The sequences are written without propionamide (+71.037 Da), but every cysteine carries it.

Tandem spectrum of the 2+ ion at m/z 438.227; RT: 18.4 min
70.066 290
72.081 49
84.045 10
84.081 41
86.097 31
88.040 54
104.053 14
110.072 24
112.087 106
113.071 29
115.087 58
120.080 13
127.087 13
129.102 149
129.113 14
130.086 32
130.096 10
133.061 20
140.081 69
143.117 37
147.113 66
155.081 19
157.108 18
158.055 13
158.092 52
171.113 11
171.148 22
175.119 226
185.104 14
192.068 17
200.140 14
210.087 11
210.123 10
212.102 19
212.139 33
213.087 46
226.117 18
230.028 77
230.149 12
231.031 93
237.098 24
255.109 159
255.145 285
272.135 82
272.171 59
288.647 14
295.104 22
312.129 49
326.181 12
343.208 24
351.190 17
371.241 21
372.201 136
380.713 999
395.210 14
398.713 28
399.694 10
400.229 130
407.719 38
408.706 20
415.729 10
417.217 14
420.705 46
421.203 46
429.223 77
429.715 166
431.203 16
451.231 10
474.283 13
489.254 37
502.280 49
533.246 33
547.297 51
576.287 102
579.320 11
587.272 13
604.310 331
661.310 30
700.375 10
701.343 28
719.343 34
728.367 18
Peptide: DRGFGAPR
Match probability: 0.99
PTMs: none; Intensity explained: 59%; Cleavages seen: 7 of 7; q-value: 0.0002; Residues the ladder does not order: none
Identified fragments:
immonium P	70.066
a1+	88.040
immonium R-NH3	112.087
immonium F	120.080
immonium R	129.113
y1-H2O+	157.108
y1-NH3+	158.092
y1+	175.119
internal-GAP	226.117
b2-NH3+	255.109
y2-NH3+	255.145
b2+	272.135
y2+	272.171
b3-NH3+	312.129
y3-NH3+	326.181
y3+	343.208
y7-NH3++	372.201
y7++	380.713
y4+	400.229
precursor-H2O++	429.223
precursor-NH3++	429.715
b5+	533.246
y5+	547.297

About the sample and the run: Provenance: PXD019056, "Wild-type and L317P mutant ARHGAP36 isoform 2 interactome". Species sampled: Mus musculus. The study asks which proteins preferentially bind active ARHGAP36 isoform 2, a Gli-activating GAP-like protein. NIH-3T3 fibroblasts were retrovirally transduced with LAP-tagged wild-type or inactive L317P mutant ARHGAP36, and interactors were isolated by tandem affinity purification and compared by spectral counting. Conditions of this sample: strain: NIH-3T3; material: fibroblast cells; treatment: retroviral transduction of ARHGAP36-LAP; time: 24 hours after transduction; medium: DMEM with 10% calf serum; extract: LAP tandem affinity purification (anti-GFP and S-protein beads), on-bead digest. The digest was prepared with trypsin.